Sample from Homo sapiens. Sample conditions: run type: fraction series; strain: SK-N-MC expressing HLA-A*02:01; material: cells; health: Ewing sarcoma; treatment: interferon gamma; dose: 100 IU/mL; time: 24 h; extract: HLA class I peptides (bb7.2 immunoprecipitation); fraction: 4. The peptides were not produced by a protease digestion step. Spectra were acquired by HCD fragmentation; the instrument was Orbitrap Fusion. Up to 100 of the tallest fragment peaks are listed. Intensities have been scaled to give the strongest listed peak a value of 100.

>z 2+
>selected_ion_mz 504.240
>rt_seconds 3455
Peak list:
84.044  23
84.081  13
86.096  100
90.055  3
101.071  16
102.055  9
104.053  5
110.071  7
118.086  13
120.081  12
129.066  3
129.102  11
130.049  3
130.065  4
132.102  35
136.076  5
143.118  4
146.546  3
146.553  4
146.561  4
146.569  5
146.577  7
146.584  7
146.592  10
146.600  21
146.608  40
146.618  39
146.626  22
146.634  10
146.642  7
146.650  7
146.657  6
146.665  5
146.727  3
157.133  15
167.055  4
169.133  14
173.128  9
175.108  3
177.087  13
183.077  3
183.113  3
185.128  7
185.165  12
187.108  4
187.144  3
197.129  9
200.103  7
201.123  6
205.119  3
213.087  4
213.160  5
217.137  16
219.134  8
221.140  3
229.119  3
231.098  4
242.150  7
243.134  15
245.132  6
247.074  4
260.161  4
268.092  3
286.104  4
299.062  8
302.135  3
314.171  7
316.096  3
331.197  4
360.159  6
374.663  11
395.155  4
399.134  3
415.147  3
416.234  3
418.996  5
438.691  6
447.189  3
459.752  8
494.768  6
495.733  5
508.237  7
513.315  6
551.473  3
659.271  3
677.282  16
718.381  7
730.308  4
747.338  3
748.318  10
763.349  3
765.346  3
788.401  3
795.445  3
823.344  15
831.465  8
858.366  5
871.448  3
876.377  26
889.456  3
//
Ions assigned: y1 132.102 | y2 260.161 | y3 331.197 | y7 763.349 | b2 245.132 | b3 360.159 | b4 447.189 | b6 677.282 | b7 748.318 | b8 876.377 | y2-H2O 242.150 | y2-NH3 243.134 | y3-NH3 314.171 | b6-H2O 659.271 | b7-H2O 730.308 | b8-H2O 858.366 | a2 217.137 | int. TEA 302.135 | E-H2O immonium 84.044 | L/I immonium 86.096 | Q immonium 101.071 | E immonium 102.055 | M immonium 104.053
Peptide call: IMDSTEAQL (firm)
Mods: none
Monoisotopic mass: 1006.4641 Da
Intensity explained: 37%
Cleavages seen: 6 of 8
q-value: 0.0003
Order not shown by the fragments: I1-M2, T5-E6